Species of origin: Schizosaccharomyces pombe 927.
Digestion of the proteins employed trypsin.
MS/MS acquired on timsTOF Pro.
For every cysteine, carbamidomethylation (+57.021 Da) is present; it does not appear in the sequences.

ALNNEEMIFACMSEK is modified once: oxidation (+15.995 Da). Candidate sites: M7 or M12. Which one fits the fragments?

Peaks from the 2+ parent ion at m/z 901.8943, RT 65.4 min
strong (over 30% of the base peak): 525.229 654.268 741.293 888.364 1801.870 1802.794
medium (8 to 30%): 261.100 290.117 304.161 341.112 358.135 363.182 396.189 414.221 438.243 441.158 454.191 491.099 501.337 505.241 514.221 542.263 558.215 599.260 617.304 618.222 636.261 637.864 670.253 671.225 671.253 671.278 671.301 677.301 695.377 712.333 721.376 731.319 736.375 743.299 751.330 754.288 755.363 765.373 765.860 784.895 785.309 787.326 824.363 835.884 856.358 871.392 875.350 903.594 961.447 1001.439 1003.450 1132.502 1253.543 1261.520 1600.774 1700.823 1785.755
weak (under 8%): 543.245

The peptide is ALNNEEMIFACM[Oxidation]SEK; the site is M12. Checked against y6+ at 741.293, y7+ at 888.364 and y8+ at 1001.439: M12 fits, no fit for M7.

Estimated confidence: near certain, 99%
Annotation:
363.18,y3+ +SEK
670.25,y5+ +CM[Oxidation]
741.29,y6+ +A
888.36,y7+ +F
1001.44,y8+ +I
1132.50,y9+ +M
1261.52,y10+ +E
542.26,b5+
671.30,b6+ +E
824.36,y7-CH4SO+
396.19,b4-NH3+
525.23,b5-NH3+
654.27,b6-NH3+
785.31,b7-NH3+
358.14,int(NNE)